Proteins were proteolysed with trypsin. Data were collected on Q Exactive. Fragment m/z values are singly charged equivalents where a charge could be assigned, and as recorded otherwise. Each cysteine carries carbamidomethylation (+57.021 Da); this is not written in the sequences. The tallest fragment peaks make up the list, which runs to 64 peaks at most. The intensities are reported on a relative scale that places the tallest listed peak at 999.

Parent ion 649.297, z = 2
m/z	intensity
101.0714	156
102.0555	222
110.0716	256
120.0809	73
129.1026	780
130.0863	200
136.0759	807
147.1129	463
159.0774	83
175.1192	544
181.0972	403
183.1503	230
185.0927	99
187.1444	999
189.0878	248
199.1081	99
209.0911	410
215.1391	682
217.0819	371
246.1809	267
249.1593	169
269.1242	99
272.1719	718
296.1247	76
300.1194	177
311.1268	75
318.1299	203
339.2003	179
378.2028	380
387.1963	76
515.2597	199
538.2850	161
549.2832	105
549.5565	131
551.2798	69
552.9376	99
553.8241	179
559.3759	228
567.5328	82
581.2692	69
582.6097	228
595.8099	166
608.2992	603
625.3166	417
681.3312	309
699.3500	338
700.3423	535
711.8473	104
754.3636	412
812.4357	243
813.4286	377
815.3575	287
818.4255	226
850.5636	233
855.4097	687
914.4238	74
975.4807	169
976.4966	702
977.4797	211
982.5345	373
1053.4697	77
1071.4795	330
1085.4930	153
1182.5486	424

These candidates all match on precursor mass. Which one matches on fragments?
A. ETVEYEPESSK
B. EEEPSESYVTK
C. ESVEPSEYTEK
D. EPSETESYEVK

EPSETESYEVK, option D.

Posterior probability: 0.90
Fragment matches:
102.0555  a1
129.1026  y1-H2O
130.0863  y1-NH3
136.0759  immonium Y
147.1129  y1
199.1081  a2
209.0911  b2-H2O
246.1809  y2
296.1247  b3-H2O
300.1194  int SET-H2O
318.1299  int SET
538.2850  y4
608.2992  y5-NH3
625.3166  y5
754.3636  y6
855.4097  y7
1053.4697  y9-H2O
1071.4795  y9